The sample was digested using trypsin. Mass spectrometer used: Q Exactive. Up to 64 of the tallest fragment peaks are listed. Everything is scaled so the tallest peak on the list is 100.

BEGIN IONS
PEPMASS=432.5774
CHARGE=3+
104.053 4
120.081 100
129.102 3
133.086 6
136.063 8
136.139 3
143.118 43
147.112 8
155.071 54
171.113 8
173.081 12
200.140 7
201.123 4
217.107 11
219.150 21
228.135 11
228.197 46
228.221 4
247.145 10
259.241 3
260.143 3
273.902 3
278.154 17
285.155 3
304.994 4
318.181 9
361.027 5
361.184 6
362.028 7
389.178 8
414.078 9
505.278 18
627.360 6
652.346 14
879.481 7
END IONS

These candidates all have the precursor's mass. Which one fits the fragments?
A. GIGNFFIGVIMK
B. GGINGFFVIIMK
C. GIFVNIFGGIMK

GIFVNIFGGIMK, option C.

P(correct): 0.99
Peak annotations: 147.112 is y(1), 278.154 is y(2), 505.278 is y(5), 652.346 is y(6), 879.481 is y(8), 171.113 is b(2), 318.181 is b(3), 129.102 is y(1)-H2O, 260.143 is y(2)-H2O, 627.360 is b(6)-NH3, 143.118 is a(2), 200.140 is internal NI-CO, 219.150 is internal FV-CO, 228.135 is internal NI, 247.145 is internal FV, 361.184 is internal FVN, 104.053 is imm M, 120.081 is imm F